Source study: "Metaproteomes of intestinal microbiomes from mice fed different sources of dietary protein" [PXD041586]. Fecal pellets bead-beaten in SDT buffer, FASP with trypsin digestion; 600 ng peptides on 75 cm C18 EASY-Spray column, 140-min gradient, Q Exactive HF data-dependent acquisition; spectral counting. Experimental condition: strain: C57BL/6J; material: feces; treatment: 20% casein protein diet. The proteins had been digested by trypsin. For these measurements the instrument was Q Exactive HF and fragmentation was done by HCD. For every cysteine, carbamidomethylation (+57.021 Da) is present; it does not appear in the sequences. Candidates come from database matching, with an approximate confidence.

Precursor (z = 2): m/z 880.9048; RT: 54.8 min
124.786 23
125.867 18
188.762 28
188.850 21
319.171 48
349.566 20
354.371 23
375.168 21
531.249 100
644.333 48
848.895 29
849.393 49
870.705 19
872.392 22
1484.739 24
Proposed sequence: TLCM[+15.9949]ESEHILPDGSR
Estimated probability: 80%
Ion assignments: [(531.25, "y5"), (319.17, "y3"), (644.33, "y6"), (872.39, "precursor-NH3++"), (375.17, "b3")]